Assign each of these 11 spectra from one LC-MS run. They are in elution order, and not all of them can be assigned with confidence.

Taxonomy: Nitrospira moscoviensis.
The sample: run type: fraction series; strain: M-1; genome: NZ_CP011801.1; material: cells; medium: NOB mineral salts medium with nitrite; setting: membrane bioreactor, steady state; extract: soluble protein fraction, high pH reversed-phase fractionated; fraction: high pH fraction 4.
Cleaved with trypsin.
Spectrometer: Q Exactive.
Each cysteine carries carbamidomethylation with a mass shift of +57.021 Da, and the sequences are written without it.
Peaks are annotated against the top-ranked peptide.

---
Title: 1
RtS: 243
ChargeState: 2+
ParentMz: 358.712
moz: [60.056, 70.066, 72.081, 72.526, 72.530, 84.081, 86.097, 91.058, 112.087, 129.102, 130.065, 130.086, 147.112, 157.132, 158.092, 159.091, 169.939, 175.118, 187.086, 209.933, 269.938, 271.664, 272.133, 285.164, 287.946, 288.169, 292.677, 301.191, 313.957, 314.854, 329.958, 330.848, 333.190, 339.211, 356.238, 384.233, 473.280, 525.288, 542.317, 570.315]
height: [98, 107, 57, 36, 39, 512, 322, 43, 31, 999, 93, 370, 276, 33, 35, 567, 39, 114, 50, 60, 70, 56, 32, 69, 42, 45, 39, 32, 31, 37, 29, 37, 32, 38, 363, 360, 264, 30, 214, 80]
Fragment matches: no ion series assigned
Matches: not identified

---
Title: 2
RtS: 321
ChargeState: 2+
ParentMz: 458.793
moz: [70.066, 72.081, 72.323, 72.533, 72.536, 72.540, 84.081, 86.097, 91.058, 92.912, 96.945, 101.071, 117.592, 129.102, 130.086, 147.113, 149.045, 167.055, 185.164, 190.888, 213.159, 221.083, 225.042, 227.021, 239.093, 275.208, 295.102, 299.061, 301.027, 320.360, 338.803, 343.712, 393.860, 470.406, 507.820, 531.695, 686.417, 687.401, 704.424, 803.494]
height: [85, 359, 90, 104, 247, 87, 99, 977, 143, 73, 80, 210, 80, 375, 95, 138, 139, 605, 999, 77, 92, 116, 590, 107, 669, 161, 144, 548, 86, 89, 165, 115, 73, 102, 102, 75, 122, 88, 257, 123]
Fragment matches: 147.11 -> y(1)+, 275.21 -> y(2)+, 704.42 -> y(6)+, 803.49 -> y(7)+, 213.16 -> b(2)+, 129.10 -> y(1)-H2O+, 130.09 -> y(1)-NH3+, 686.42 -> y(6)-H2O+, 687.40 -> y(6)-NH3+, 343.71 -> y(6)-H2O++, 185.16 -> a(2)+, 72.08 -> Imm-V, 84.08 -> Imm-K-NH3, 86.10 -> Imm-L/I, 101.07 -> Imm-Q
Matches: {"LVQSTLKK": "75%"}

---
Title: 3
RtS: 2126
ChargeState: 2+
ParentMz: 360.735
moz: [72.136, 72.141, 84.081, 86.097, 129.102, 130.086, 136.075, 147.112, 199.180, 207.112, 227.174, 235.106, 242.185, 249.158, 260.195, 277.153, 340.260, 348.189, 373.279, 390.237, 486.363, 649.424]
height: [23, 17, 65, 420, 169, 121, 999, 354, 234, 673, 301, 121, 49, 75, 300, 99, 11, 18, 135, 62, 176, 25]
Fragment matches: no ion series assigned
Matches: unknown

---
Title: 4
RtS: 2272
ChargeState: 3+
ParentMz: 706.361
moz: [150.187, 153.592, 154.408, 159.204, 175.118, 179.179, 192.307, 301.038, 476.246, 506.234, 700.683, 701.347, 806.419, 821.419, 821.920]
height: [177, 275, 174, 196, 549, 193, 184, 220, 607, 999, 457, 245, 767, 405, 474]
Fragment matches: 175.12 -> y(1)+, 476.25 -> y(4)+, 806.42 -> y(15)++, 506.23 -> b(4)+, 821.42 -> b(15)++, 700.68 -> prec-NH3+++, 821.92 -> b(15)++ 13C
Matches: {"RSFDVRPPGGESLKDTAER": "60%"}

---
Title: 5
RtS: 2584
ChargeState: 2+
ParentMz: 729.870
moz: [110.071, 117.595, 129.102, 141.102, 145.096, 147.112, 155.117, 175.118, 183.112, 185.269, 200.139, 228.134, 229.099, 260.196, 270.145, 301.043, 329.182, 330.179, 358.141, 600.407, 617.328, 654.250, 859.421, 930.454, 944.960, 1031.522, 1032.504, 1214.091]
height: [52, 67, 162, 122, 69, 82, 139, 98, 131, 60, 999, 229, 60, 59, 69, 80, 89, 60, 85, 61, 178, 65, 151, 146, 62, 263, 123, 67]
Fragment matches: no ion series assigned
Matches: unknown

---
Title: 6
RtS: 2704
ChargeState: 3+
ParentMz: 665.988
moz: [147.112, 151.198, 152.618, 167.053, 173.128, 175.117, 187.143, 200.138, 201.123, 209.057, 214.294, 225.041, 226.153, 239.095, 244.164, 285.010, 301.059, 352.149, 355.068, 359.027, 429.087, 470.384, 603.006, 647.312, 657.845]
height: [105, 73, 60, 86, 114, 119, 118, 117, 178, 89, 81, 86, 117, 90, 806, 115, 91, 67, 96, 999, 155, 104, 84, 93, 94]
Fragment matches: no ion series assigned
Matches: unassigned

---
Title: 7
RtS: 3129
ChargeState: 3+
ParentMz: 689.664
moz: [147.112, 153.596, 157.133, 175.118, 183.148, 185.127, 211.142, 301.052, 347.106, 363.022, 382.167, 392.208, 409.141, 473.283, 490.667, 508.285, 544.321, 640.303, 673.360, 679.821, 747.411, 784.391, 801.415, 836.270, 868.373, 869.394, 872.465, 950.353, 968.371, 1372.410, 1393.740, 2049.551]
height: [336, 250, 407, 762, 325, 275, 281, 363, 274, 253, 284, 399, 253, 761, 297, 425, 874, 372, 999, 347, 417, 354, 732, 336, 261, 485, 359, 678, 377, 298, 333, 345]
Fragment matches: no ion series assigned
Matches: unidentified

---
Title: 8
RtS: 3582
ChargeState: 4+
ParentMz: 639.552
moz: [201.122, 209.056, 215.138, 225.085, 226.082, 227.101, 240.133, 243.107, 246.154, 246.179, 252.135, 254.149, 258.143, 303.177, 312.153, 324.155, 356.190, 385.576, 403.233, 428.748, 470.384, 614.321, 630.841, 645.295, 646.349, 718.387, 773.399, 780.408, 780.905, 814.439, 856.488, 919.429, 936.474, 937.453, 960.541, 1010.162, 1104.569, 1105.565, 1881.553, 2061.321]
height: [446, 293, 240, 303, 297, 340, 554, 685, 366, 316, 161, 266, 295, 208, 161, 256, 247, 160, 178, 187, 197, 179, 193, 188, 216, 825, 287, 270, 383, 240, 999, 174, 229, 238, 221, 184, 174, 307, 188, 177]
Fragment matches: no ion series assigned
Matches: no peptide assigned

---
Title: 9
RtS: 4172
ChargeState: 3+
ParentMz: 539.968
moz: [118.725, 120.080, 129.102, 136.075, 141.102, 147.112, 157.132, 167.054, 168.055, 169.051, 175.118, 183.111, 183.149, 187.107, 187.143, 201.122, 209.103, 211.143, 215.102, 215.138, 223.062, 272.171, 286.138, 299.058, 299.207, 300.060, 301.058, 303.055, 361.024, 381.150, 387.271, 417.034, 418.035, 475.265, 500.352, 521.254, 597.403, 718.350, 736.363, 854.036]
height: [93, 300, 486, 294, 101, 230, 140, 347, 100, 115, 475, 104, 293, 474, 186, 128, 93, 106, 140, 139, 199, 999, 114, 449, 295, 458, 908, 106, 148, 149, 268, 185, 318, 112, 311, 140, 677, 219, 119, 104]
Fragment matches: 175.12 -> y(1)+, 387.27 -> y(3)+, 500.35 -> y(4)+, 597.40 -> y(5)+, 299.21 -> y(5)++, 736.36 -> b(7)+, 475.27 -> b(4)-H2O+, 718.35 -> b(7)-H2O+, 215.14 -> a(2)+, 286.14 -> int GDI, 381.15 -> int HAGD
Matches: {"EILHAGDIGDPLVLR": "90%"}

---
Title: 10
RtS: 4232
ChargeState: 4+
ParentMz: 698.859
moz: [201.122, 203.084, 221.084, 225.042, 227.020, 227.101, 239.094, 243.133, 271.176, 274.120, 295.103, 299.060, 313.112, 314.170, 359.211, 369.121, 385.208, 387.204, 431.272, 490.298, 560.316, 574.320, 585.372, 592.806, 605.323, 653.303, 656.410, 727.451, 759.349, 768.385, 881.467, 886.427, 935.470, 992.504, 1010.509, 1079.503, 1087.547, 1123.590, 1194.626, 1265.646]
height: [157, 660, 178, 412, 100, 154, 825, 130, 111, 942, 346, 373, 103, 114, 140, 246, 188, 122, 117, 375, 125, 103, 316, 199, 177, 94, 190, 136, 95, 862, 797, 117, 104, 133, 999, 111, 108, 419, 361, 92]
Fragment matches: no ion series assigned
Matches: no confident match

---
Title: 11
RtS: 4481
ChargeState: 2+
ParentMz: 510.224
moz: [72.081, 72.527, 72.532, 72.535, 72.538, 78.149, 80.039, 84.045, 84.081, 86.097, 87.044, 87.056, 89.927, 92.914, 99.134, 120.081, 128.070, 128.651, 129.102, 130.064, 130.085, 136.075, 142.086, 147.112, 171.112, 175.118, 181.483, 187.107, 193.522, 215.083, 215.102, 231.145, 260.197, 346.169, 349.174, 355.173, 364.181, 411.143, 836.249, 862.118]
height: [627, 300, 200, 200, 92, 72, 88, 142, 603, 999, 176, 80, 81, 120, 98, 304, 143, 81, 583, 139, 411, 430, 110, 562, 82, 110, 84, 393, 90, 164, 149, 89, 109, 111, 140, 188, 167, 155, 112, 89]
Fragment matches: no ion series assigned
Matches: no reliable match